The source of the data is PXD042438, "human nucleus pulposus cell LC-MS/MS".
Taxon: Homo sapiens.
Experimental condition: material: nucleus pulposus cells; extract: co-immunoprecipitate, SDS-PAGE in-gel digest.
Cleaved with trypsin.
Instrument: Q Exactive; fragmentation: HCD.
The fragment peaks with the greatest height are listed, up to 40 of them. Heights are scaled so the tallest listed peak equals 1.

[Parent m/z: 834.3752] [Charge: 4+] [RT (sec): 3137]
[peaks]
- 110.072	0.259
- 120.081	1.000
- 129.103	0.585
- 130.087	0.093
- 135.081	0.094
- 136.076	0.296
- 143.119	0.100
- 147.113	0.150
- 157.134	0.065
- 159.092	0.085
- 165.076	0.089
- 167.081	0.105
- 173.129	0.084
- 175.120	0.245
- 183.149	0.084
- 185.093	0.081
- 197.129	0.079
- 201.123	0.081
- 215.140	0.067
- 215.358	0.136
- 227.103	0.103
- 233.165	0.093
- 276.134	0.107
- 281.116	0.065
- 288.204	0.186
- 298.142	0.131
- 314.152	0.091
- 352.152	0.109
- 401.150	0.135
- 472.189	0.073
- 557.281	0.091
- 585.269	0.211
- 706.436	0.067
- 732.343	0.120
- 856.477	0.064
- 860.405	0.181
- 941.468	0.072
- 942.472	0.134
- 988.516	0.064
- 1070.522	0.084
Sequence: C(+71.04)PEALFQPC(+57.02)FLGM(+15.99)ESC(+57.02)GIHETTFNSIMK [very low]
Measured neutral mass: 3333.472 Da
Fragment assignments: 110.072 -> imm(H), 120.081 -> imm(F), 129.103 -> y_1-H2O, 130.087 -> y_1-NH3, 147.113 -> y_1, 298.142 -> internal-PEA, 401.150 -> b_3, 472.189 -> b_4, 557.281 -> a_5, 585.269 -> b_5, 732.343 -> b_6, 860.405 -> b_7, 941.468 -> y_8, 1070.522 -> y_9